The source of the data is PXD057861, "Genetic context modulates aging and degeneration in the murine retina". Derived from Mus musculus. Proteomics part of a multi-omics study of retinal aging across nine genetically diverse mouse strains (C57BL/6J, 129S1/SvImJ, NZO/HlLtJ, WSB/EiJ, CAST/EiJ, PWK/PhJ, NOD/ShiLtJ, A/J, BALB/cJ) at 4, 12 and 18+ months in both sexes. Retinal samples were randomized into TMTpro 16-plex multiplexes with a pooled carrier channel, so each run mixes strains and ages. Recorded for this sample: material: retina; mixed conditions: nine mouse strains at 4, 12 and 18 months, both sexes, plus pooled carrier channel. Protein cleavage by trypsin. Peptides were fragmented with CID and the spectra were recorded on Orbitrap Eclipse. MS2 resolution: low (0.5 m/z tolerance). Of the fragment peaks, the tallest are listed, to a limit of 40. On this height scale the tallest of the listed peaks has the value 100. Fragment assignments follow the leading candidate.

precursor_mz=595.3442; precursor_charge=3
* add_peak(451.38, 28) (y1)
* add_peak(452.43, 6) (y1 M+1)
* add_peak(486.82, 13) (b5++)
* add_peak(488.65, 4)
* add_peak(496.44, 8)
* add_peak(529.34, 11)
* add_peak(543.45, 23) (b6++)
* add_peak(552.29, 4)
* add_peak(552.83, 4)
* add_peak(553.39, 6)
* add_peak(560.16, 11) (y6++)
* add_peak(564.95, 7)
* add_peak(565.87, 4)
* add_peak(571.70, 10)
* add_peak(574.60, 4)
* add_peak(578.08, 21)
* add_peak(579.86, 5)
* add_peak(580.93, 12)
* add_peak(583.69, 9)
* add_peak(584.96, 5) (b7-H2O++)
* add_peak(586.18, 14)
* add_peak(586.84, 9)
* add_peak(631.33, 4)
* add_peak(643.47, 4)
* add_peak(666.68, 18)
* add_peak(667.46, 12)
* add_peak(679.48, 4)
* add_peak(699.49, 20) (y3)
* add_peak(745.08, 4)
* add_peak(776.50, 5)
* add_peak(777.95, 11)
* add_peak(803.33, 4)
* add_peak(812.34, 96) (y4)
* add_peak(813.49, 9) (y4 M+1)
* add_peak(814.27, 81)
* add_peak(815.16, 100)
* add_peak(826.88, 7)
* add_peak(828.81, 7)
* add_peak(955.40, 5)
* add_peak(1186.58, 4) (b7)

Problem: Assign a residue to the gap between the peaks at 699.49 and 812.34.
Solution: Observed 112.85, residue mass 113.08, matched to leucine or isoleucine (L/I).

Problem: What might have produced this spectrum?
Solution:
- (tmtpro)-RGFC(cam)FITFK(tmtpro): 0.99